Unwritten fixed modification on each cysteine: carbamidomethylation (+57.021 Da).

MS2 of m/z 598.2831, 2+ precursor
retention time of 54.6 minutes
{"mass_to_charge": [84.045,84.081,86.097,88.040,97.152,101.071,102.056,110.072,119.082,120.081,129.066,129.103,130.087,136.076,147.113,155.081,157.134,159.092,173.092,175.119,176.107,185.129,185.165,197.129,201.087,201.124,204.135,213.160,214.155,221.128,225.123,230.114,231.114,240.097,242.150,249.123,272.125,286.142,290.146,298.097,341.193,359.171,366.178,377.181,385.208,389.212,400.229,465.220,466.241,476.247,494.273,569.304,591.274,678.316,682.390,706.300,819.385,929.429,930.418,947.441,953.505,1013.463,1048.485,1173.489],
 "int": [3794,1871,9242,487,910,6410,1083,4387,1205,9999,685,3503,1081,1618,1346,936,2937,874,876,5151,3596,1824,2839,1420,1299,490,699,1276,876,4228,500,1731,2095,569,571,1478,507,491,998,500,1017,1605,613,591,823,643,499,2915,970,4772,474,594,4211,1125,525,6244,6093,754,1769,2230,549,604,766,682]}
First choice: FTQLDDSVDR - near certain, 99%
PTMs: none | Molecular formula: C50H78N14O20 | Monoisotopic mass: 1194.5517 Da | Precursor error: -0.0 ppm | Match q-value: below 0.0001 | Protein: Nitric oxide synthase-interacting protein (Nosip, Q9D6T0) | Taxon: Mus musculus | Measured neutral mass: 1194.552 Da | Residues the ladder does not order: none
Fragment ions: 175.119 y1; 290.146 y2; 389.212 y3; 476.247 y4; 591.274 y5; 706.300 y6; 819.385 y7; 947.441 y8; 1048.485 y9; 249.123 b2; 377.181 b3; 929.429 y8-H2O; 930.418 y8-NH3; 465.220 y8-H2O²⁺; 231.114 b2-H2O; 359.171 b3-H2O; 221.128 a2; 214.155 internal-QL-CO; 230.114 internal-TQ; 242.150 internal-QL; 84.045 imm(Q-NH3); 86.097 imm(L/I); 88.040 imm(D); 101.071 imm(Q); 120.081 imm(F)

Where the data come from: Species of origin: Mus musculus. Experimental condition: genotype: wild type. The proteins were cleaved with trypsin. The fragments were produced by HCD.